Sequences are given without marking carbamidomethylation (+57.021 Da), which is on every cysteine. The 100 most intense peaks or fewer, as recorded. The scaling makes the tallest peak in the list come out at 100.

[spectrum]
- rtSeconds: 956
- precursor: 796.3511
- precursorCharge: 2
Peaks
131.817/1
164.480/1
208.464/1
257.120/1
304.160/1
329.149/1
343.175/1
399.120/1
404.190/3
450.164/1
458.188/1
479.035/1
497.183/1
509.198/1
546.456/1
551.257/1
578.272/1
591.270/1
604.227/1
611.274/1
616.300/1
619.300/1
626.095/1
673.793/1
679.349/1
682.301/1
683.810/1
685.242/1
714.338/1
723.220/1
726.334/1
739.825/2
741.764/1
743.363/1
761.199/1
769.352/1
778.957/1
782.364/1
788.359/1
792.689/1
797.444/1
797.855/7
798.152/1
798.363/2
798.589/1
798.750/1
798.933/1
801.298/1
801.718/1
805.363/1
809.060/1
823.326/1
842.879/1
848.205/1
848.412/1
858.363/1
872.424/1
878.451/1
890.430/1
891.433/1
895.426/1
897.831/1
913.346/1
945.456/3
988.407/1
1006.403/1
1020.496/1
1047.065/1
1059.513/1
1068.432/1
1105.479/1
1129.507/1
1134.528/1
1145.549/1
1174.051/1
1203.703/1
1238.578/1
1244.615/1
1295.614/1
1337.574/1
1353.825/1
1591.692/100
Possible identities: {"[+42.0106]-ADQTDQPDKFPCK": "90%"}
PTMs: acetylation on the N-terminus | Chemical formula: C67H102N18O25S | Calculated monoisotopic mass: 1590.6984 Da | Bond coverage: 5 of 12 | Protein match: Pcc1-domain-containing protein (PDIGIT_LOCUS5444, A0A9W4XPB7) | Position in protein: 2-14
Interpreted peaks:
329.149: a3
404.190: y3
458.188: b4
551.257: y4
673.793: y11-NH3(2+)
679.349: y5
739.825: y12(2+)
913.346: b8
1134.528: y9

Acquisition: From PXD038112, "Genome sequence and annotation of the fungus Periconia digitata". The sample originates from Periconia digitata. Sample conditions: strain: Y3 (CNCM I-4278); material: mycelium. The proteins had been digested by trypsin. Measured on timsTOF Pro.